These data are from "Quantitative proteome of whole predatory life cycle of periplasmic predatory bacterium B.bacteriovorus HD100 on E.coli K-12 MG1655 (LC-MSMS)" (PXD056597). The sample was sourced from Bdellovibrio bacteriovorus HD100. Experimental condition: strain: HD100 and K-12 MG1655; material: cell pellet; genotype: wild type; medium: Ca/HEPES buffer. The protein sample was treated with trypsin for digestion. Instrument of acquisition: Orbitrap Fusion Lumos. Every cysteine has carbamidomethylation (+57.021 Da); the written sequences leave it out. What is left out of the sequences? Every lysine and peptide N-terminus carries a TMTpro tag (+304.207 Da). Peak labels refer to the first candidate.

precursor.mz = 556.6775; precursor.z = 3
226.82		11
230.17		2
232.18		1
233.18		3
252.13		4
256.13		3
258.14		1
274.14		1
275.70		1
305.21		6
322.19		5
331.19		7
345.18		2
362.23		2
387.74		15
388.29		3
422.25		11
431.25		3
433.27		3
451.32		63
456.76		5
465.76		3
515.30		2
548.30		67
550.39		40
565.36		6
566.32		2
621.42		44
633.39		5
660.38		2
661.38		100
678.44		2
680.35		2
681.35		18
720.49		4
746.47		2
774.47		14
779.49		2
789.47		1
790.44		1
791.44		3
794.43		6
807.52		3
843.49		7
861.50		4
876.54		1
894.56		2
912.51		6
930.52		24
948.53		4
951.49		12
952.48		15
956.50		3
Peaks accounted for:
int. SSV-H2O: 256.13
int. SVA: 258.14
int. SSV: 274.14
y2++: 275.70
cleaved tag: 305.21
int. SSVA: 345.18
b1+: 362.23
b2+: 433.27
y1+: 451.32
b3+: 548.30
y2+: 550.39
y3+: 621.42
a4+: 633.39
b4+: 661.38
y4+: 720.49
a5+: 746.47
b5+: 774.47
y5+: 807.52
b6-H2O+: 843.49
b6+: 861.50
y6-H2O+: 876.54
y6+: 894.56
b7-H2O+: 930.52
b7+: 948.53
Proposed sequence: GADILSSVAVK
Reliability: high, 99%
Chemical formula: C62[13C]14H132N14[15N]4O22; Calculated mass: 1667.0115 Da; Intensity explained: 72%; Bond coverage: 10 of 10; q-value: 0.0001; From protein: Organic solvent tolerance-like N-terminal domain-containing protein (Bd0840, Q6MPL1); Organism: Bdellovibrio bacteriovorus; Order not fixed by the main ion series: none